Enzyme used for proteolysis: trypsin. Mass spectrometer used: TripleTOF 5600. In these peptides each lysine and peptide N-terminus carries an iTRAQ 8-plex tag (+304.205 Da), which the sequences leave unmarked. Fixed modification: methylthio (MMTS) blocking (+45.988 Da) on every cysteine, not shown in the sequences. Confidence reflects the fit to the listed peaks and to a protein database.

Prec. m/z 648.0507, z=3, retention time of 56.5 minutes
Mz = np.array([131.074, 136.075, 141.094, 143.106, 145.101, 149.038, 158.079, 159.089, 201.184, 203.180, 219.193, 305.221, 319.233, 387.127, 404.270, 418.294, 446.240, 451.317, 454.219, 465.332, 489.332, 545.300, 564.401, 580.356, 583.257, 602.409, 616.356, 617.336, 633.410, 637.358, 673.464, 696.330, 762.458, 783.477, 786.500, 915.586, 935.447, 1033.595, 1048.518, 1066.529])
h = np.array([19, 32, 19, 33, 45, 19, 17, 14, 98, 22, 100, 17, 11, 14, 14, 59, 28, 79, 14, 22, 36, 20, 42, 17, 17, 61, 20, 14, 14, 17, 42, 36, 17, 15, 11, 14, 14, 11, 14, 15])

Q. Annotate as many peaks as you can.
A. y1 (451.317), y2 (564.401), b1 (418.294), b2 (489.332), b3 (602.409), b4 (673.464), b6 (915.586), Y immonium (136.075)

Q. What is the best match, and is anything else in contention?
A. LALALENEGYIK [secure]

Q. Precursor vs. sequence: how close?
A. Error in ppm: -4.8 (calculated m/z 648.0538).

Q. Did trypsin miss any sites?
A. No missed cleavages.

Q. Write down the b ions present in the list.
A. b1, b2, b3, b4 and b6.

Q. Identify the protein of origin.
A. Serine/threonine-protein phosphatase 4 regulatory subunit 3A (PPP4R3A, Q6IN85), residues 160 to 171; number of other genes with the same peptide: 1.